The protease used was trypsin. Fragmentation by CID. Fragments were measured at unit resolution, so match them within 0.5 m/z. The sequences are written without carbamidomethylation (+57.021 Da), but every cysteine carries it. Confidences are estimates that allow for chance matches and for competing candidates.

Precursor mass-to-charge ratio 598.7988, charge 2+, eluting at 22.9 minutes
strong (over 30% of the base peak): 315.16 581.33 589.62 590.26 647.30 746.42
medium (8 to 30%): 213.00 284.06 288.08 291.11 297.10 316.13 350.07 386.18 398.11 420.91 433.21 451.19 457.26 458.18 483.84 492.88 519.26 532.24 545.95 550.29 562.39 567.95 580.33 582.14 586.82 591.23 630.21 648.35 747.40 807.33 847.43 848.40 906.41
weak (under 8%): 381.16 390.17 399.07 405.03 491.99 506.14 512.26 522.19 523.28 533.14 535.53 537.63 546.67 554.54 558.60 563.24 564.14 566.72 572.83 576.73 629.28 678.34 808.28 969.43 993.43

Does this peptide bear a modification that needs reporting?
Yes. The peptide carries the following: cyclisation to pyroglutamate on the N-terminus.

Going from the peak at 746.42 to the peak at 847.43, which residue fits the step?
The residue matching the gap of 101.01 is threonine (T), residue mass 101.05.

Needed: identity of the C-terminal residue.
That is lysine (K).

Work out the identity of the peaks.
291.11 (y3 +SGK); 390.17 (y4 +V); 519.26 (y5 +E); 647.30 (y6 +Q); 746.42 (y7 +V); 847.43 (y8 +T); 492.88 (y9^2 +H); 213.00 (b2 +[Gln->pyro-Glu]-QT); 350.07 (b3 +H); 451.19 (b4 +T); 550.29 (b5 +V); 678.34 (b6 +Q); 807.33 (b7 +E); 906.41 (b8 +V); 993.43 (b9 +S); 629.28 (y6-H2O); 315.16 (y6-H2O^2); 433.21 (b4-H2O); 532.24 (b5-H2O); 589.62 (p-H2O^2); 648.35 (y6 isotope); 747.40 (y7 isotope); 808.28 (b7 isotope); 848.40 (y8 isotope)

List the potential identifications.
[Gln->pyro-Glu]-QTHTVQEVSGK
P(correct): 0.99

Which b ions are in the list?
b2, b3, b4, b5, b6, b7, b8 and b9.

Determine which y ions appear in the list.
y3, y4, y5, y6, y7, y8 and y9.

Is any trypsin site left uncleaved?
None were missed.